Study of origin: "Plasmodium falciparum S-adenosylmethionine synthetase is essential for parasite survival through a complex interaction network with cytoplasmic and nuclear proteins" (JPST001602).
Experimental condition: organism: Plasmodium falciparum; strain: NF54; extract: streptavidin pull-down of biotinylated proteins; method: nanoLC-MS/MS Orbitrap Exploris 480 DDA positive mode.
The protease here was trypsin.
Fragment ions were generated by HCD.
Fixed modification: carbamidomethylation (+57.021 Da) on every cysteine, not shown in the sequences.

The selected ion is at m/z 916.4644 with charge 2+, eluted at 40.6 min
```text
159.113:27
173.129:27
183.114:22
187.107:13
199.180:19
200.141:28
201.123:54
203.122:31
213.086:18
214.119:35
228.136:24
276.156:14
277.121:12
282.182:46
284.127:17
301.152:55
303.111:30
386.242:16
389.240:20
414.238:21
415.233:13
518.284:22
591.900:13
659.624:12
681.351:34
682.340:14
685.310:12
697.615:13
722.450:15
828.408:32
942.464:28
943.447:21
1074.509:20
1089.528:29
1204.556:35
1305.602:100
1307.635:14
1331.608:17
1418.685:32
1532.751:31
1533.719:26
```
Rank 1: ISVNLTDFNFYEIEK - firm
Modified residues: none
Calculated mass: 1830.9040 Da
Intensity explained: 67%
Bonds covered: 11 of 14
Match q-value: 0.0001
Observed mass: 1830.914 Da
Peaks accounted for: int SV-28 (159.11), a(2) (173.13), b(2)-18 (183.11), int SV (187.11), int NL-28 (200.14), b(2) (201.12), int VN (214.12), int NL (228.14), y(2) (276.16), b(3)-18 (282.18), int SVN (301.15), a(4) (386.24), y(3) (389.24), b(4) (414.24), y(4) (518.28), y(5) (681.35), y(6) (828.41), y(7) (942.46), y(8) (1089.53), y(9) (1204.56), y(10) (1305.60), y(11) (1418.69)